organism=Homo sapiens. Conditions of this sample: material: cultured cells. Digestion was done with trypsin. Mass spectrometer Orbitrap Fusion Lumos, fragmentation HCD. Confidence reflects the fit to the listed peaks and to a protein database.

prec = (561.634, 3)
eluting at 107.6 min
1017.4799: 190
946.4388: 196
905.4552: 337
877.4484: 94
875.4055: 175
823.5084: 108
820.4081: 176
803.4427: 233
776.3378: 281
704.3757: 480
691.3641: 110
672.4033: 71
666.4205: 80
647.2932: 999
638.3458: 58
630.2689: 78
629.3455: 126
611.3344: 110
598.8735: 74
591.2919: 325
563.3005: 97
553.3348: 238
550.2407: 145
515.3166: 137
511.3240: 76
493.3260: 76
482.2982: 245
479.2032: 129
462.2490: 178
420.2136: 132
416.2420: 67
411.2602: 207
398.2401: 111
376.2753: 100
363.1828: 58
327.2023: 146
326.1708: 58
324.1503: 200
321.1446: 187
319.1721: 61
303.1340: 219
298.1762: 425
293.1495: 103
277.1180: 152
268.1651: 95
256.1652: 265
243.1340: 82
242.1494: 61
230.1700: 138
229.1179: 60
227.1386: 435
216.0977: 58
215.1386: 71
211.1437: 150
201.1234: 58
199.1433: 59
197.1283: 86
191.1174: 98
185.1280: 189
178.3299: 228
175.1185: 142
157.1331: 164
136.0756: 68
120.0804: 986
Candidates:
  [Acetyl]-ALALAALAAVEPAC[Carbamidomethyl]GSR 0.99
Modified residues: acetylation on the N-terminus and carbamidomethylation on C14 | Theoretical neutral mass: 1681.8821 Da | Share of listed intensity explained: 42% | Bond coverage: 14 of 16 | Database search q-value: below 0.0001 | From protein: NEDD4 family-interacting protein 1 (NDFIP1, Q9BT67) | Measured neutral mass: 1681.880 Da | Stretches of unproven order: A1-L2, G15-S16
Peak identities: y6 = 647.2932, b2 = 227.1386, b3 = 298.1762, y7 = 776.3378, ALA internal = 256.1652, b5 = 482.2982, b6 = 553.3348, b4 = 411.2602, y6²⁺ = 324.1503, y9 = 946.4388, y10 = 1017.4799, y8 = 875.4055, ALAA internal = 327.2023, y5 = 550.2407, y1 = 175.1185, y4 = 479.2032, b7 = 666.4205, y6-NH3 = 630.2689, y3 = 319.1721, AAV internal = 242.1494, a2 = 199.1433, VEP internal = 326.1708